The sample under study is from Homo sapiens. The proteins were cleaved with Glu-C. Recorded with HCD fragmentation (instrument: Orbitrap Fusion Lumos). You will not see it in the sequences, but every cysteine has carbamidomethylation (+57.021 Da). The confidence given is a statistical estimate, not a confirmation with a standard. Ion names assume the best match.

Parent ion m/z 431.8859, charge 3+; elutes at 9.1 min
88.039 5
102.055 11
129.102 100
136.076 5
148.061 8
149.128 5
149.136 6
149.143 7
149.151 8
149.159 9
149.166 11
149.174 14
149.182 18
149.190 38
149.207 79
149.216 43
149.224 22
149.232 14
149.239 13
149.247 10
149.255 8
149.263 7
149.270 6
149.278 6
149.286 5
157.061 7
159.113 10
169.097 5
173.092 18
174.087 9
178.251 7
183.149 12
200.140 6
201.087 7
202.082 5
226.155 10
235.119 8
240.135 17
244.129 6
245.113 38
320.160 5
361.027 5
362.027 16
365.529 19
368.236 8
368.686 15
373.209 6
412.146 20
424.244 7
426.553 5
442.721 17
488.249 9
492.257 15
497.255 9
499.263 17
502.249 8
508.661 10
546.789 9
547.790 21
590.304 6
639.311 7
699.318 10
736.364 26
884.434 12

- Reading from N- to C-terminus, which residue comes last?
  E = glutamate.

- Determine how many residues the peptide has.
  It has 11 residues.

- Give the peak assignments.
  E immonium: 102.055
y1: 148.061
a2: 174.087
b2: 202.082
y2: 245.113
y5^2+: 320.160
y6^2+: 368.686
y3: 373.209
y8-H2O^2+: 488.249
y8^2+: 497.255
y4: 502.249
y9^2+: 546.789
y10^2+: 590.304
y5: 639.311
y6: 736.364

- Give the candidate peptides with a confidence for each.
  1. NSVEKPHEKPE: very strong, 99%

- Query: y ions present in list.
  y1, y2, y3, y4, y5, y6, y8, y9 and y10.

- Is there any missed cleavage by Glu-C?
  The number of missed sites is 2: after E4 and E8.

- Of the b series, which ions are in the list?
  b2.